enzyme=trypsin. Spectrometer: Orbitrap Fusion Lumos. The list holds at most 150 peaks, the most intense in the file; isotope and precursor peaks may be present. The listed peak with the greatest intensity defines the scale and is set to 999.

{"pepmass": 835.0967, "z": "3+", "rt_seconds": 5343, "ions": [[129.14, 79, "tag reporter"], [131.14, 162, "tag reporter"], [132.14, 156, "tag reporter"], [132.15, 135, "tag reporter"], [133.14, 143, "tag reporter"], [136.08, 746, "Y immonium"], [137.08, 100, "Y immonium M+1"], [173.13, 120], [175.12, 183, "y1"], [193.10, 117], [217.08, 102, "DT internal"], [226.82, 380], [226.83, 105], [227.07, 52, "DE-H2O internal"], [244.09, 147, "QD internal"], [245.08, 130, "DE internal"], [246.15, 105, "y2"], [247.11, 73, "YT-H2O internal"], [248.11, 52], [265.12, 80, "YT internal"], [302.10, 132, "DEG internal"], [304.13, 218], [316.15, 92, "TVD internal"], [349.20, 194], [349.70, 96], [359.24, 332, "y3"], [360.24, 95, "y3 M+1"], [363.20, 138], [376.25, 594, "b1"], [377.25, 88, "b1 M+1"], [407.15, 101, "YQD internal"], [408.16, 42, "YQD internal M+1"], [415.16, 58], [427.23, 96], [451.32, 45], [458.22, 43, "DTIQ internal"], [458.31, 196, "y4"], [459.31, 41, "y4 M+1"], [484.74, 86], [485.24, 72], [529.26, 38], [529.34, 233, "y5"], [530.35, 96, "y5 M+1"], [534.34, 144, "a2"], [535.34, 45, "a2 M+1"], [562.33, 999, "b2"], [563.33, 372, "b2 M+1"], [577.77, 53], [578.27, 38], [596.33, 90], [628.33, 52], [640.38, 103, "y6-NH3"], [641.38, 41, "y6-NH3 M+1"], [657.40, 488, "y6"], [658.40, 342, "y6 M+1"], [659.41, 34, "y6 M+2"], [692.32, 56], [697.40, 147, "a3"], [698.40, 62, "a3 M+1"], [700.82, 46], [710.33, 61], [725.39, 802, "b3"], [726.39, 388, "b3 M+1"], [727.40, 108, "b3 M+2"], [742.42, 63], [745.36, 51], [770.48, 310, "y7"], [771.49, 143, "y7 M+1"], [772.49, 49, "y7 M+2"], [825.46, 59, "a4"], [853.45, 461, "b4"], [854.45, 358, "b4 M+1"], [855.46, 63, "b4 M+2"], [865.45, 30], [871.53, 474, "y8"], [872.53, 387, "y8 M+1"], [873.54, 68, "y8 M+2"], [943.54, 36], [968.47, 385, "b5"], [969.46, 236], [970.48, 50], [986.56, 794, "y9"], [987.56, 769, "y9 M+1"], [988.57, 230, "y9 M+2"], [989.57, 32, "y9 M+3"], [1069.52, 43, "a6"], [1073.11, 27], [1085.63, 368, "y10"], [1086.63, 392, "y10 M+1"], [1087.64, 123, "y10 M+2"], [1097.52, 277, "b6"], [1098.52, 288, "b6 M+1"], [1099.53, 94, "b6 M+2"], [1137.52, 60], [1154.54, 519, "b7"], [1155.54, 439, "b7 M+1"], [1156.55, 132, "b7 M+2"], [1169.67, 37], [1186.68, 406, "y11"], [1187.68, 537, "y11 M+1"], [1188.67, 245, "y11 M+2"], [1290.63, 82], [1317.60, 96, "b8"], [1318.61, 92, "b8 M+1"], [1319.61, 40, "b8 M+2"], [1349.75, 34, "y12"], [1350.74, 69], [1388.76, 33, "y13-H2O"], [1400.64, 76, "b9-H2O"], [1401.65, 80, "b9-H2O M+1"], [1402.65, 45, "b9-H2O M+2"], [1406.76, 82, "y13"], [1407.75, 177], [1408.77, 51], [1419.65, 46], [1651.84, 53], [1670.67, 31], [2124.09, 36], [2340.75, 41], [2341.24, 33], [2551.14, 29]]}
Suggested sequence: [+304.2071]-AWYQDEGYTVDTIQAVLAR (0.99)
Explained intensity: 84%
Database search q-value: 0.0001
Measured neutral mass: 2502.268 Da